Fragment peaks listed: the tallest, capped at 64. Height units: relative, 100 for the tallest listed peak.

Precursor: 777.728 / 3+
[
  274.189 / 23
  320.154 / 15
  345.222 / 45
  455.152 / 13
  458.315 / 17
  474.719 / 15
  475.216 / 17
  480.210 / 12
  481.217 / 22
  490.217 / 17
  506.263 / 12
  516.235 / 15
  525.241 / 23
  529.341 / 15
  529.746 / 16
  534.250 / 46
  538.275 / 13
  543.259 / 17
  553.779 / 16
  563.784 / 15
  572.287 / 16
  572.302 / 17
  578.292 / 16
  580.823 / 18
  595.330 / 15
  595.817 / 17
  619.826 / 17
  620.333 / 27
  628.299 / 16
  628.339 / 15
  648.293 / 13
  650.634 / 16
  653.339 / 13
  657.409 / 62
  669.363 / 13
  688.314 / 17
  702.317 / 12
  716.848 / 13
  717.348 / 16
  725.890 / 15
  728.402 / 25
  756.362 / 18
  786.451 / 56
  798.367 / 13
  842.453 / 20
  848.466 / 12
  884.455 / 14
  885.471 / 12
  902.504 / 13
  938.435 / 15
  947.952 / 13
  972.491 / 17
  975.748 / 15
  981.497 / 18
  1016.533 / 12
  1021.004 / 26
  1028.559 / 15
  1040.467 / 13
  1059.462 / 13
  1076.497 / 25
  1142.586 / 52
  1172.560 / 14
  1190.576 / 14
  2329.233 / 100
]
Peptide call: EQLYNNNTVINQNEQALAVR
Conf.: 99%
PTMs: none; Chemical formula: C98H159N31O35; Calculated mass: 2330.1615 Da; Matched intensity: 40%; Cleavages seen: 12 of 19; Order taken from the database: E1-Y4, T8-V9, Q12-N13, V19-R20
Fragment assignments:
274.189  y2
345.222  y3
458.315  y4
506.263  y9-NH3++
529.341  y5
534.250  b4
619.826  y11-NH3++
628.339  y11++
648.293  b5
657.409  y6
669.363  y12-NH3++
728.402  y13++
786.451  y7
842.453  y15++
972.491  y17-NH3++
1028.559  y9
1059.462  b9-NH3
1076.497  b9
1142.586  y10
1172.560  b10-NH3

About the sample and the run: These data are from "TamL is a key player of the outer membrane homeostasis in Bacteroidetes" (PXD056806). The biological material was derived from Flavobacterium johnsoniae. Sample conditions: medium: CYE medium. Digestion: trypsin. Instrument = timsTOF Pro.